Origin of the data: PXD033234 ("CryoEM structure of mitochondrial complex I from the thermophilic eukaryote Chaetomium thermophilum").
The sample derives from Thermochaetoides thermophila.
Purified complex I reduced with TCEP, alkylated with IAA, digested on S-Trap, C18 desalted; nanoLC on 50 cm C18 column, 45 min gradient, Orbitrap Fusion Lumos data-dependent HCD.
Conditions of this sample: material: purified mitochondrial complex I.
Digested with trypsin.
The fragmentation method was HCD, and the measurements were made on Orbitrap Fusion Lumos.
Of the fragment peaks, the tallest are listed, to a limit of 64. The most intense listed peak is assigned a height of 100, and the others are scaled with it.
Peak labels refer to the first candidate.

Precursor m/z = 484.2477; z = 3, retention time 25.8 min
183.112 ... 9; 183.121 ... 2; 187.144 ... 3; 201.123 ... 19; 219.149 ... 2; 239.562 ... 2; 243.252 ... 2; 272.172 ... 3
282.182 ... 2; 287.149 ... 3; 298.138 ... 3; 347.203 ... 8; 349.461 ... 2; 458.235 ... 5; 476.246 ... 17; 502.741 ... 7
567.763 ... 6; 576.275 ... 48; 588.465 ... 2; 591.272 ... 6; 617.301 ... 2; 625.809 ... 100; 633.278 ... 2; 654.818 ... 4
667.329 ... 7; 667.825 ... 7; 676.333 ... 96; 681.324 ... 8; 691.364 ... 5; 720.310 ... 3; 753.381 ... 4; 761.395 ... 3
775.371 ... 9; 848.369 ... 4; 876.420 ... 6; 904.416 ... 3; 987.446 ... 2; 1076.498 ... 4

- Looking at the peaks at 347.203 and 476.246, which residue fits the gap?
  Observed 129.043, residue mass 129.043, matched to glutamate (E).

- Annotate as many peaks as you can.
    347.203 y3+ +ATR
  476.246 y4+ +E
  591.272 y5+ +D
  720.310 y6+ +E
  848.369 y7+ +Q
  502.741 y8++ +R
  576.275 y9++ +F
  625.809 y10++ +V
  676.333 y11++ +T
  201.123 b2+ +VT
  458.235 y4-H2O+
  987.446 y8-NH3+
  567.763 y9-NH3++
  617.301 y10-NH3++
  667.329 y11-H2O++
  667.825 y11-NH3++
  183.112 b2-H2O+
  282.182 b3-H2O+

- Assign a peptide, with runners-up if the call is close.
  VTVFRQEDEATR (near certain)

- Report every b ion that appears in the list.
  b2.

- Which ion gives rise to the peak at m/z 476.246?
  That peak, m/z 476.246, is y4+: the last 4 residues (EATR), charge 1+.

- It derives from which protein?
  T-complex protein 1 subunit theta-like protein (CTHT_0026160, G0S6B5, Chaetomium thermophilum), residues 360 to 371.